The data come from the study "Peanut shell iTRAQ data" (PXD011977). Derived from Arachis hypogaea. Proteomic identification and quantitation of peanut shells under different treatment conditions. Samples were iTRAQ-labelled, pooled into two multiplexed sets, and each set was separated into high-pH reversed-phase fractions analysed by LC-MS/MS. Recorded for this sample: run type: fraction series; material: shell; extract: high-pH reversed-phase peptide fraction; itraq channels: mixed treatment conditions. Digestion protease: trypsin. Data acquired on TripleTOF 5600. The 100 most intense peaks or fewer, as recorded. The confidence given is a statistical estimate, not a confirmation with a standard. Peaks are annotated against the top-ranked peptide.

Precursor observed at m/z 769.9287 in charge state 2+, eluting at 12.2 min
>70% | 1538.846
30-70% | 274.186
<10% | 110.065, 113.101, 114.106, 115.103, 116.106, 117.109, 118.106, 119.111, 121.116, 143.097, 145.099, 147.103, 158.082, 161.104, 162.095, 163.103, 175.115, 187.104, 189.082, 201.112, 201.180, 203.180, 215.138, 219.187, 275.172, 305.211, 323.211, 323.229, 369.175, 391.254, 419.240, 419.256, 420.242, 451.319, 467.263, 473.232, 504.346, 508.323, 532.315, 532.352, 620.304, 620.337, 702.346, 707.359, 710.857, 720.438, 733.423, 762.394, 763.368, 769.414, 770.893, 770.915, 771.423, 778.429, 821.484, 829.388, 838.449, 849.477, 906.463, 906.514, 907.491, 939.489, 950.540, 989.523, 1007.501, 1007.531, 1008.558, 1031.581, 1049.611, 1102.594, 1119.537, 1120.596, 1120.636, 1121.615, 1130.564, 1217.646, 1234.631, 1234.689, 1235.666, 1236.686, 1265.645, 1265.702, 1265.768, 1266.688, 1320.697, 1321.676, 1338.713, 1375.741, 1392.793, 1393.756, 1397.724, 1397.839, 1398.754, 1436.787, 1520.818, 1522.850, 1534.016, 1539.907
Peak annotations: reporter 114.106, reporter 115.103, reporter 116.106, reporter 117.109, reporter 118.106, reporter 119.111, reporter 121.116, y2 274.186, cleaved tag 305.211, a1 391.254, b1 419.256, y4-NH3 473.232, a2 504.346, b5 849.477, y8 906.463, y9 1007.501, b7-H2O 1031.581, y10-H2O 1102.594, y10 1120.596, b9 1265.645
Match: [iTRAQ8plex]-NITESTVTDVR (98%)
Modified residues: an iTRAQ 8-plex tag on the N-terminus; Chemical formula: C57[13C]7H111N18[15N]O24; Calculated mass: 1537.8255 Da; Mass error: +11.3 ppm; Observed mass: 1537.843 Da